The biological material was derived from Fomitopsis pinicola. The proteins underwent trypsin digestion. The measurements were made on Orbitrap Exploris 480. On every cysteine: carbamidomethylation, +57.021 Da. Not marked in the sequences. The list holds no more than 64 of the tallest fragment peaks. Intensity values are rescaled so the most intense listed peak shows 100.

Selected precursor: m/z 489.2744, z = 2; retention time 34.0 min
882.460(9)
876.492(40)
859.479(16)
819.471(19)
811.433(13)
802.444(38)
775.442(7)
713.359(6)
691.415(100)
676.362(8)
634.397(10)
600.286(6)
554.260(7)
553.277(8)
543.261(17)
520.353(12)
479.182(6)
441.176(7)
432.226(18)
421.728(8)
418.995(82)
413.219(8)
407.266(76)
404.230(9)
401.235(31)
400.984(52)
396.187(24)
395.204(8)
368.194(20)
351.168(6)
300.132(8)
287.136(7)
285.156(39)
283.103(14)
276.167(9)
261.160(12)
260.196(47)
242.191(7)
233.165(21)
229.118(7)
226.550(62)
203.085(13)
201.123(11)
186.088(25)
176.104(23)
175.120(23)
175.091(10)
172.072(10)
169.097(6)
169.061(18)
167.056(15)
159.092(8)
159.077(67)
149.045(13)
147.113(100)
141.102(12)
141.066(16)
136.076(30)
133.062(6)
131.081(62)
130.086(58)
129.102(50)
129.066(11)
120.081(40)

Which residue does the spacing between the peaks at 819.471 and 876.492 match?
Taking the difference yields 57.021, in agreement with glycine (G), residue mass 57.021.

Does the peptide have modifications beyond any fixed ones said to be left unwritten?
Negative.

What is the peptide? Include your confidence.
TGQGNIFIK (prob. 99%)

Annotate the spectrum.
immonium F 120.081
y1-H2O 129.102
y1-NH3 130.086
a2 131.081
b2-H2O 141.066
y1 147.113
b2 159.077
int GN 172.072
int GQ 186.088
int IF-CO 233.165
y2 260.196
int IF 261.160
int GNI 285.156
b3 287.136
int QGN 300.132
y3 407.266
int GNIF 432.226
b5-NH3 441.176
y4 520.353
b6-H2O 553.277
b6-NH3 554.260
y5 634.397
y6 691.415
y7-NH3 802.444
y7 819.471
y8-NH3 859.479
y8 876.492